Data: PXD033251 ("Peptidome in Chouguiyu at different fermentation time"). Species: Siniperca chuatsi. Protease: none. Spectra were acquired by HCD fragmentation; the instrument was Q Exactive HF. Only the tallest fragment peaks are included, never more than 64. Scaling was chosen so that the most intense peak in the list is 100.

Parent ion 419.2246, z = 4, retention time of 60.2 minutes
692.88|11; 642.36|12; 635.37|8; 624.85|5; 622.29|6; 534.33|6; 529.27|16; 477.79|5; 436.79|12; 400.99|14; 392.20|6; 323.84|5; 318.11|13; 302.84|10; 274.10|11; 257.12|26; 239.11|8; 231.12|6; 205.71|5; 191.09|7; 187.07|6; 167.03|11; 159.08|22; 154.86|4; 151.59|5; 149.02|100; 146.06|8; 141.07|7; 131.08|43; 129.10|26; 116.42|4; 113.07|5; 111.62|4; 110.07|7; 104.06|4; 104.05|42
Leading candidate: MSADAMLKALLGSKHT
ID confidence: 90%
Mods: none
Calculated mass: 1672.8640 Da
Error: +3.1 ppm
Intensity explained: 35%
Cleavages seen: 7 of 15
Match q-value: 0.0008
From protein: Troponin I (B9VJM2)
Order not shown by the fragments: M1-A3, A5-M6, K8-L10, G12-K14, H15-T16
Peaks accounted for:
104.05 → M immonium
110.07 → H immonium
191.09 → a2
239.11 → y2-H2O
257.12 → y2
274.10 → int(SAD)
318.11 → int(DAM)
477.79 → y9^2
529.27 → y5
534.33 → y10^2
635.37 → y12^2
642.36 → y6
692.88 → y13^2